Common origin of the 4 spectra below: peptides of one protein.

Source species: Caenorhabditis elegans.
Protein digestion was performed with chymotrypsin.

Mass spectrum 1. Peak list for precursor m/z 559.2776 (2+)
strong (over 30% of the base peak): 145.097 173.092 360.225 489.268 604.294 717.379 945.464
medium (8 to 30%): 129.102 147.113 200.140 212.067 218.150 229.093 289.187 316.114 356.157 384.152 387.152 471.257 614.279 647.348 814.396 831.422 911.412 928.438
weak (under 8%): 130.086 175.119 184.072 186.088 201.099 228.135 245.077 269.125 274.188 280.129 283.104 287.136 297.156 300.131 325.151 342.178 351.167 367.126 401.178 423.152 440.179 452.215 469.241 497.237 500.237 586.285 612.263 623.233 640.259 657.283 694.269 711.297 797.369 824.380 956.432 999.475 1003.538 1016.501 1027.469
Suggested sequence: TANNLDEAAAK, probability 0.99
What each peak is:
y1	147.113
y2	218.150
y3	289.187
y4	360.225
y5	489.268
y6	604.294
y7	717.379
y8	831.422
y9	945.464
y10	1016.501
b2	173.092
b3	287.136
b4	401.178
y1-H2O	129.102
y1-NH3	130.086
y2-H2O	200.140
y5-H2O	471.257
y6-H2O	586.285
y8-NH3	814.396
y9-NH3	928.438
y10-NH3	999.475
y10-NH3^2	500.237
b3-H2O	269.125
b4-NH3	384.152
b5-NH3	497.237
b6-NH3	612.263
a2	145.097
internal-AN	186.088
internal-NN-CO	201.099
internal-NL	228.135
internal-NN	229.093
internal-DE	245.077
internal-ANN	300.131
internal-DEA	316.114
internal-NNL	342.178
internal-DEAA	387.152

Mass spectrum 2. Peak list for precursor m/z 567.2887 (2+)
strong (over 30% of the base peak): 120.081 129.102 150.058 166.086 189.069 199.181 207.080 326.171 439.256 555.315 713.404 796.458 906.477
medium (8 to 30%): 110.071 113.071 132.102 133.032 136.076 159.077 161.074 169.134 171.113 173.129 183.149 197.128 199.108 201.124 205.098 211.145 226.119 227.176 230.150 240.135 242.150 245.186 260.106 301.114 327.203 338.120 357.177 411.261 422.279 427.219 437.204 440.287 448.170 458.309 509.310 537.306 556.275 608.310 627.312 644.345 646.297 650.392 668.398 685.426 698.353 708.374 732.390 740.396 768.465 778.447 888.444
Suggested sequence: KTPIDIQMGM, probability 0.99
What each peak is:
y1	150.058
y2	207.080
y3	338.120
b2	230.150
b3	327.203
b4	440.287
b5	555.315
b6	668.398
b7	796.458
y2-H2O	189.069
y4-H2O	448.170
b4-H2O	422.279
b5-H2O	537.306
b6-H2O	650.392
b7-H2O	778.447
a7	768.465
internal-PID	326.171
internal-DIQ	357.177
internal-TPID	427.219
internal-PIDI	439.256
internal-PIDIQM	698.353

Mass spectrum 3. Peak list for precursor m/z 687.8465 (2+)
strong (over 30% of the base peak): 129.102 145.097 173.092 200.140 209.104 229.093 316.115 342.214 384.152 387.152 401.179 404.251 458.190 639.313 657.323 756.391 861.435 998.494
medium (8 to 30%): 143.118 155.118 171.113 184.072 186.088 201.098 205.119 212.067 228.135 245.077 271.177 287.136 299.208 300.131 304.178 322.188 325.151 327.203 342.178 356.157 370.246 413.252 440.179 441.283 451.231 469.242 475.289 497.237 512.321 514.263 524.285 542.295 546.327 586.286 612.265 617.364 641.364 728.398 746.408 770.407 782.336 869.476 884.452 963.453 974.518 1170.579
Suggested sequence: TANNLDEAAAKAVS, probability 0.99
What each peak is:
y2	205.119
y4	404.251
y5	475.289
y6	546.327
y7	617.364
y8	746.408
y9	861.435
y10	974.518
b2	173.092
b3	287.136
b4	401.179
b5	514.263
b12	1170.579
y8-H2O	728.398
b4-NH3	384.152
b5-NH3	497.237
b6-NH3	612.265
a2	145.097
internal-AAK	271.177
internal-KAV	299.208
internal-ANN	300.131
internal-DEA	316.115
internal-NNL	342.178
internal-AAAK	342.214
internal-AKAV	370.246
internal-DEAA	387.152

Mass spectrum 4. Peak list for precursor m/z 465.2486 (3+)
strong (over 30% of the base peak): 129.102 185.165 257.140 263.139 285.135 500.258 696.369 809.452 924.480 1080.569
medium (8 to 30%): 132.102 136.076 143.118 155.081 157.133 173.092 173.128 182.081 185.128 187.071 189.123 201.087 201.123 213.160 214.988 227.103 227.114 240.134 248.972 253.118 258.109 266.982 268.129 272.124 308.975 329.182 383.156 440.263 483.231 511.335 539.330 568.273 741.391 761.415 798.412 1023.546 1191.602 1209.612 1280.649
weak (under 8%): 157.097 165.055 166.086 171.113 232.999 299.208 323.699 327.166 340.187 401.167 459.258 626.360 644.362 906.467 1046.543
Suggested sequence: IAEGVDIKRETY, probability 0.99
What each peak is:
y1	182.081
y4	568.273
y5	696.369
y6	809.452
y7	924.480
y8	1023.546
y9	1080.569
y10	1209.612
y11	1280.649
b2	185.128
y7-H2O	906.467
y10-H2O	1191.602
a2	157.133
internal-AEG	258.109
internal-GVD	272.124
internal-EGVD	401.167
imm. Y	136.076

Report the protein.
Succinate--CoA ligase [GDP-forming] subunit beta, mitochondrial (sucg-1, P53589).

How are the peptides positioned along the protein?
IAEGVDIKRETY (126-137), KTPIDIQMGM (174-183), TANNLDEAAAK (398-408), TANNLDEAAAKAVS (398-411).

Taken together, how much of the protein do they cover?
Coverage = 36/415 residues = 9%.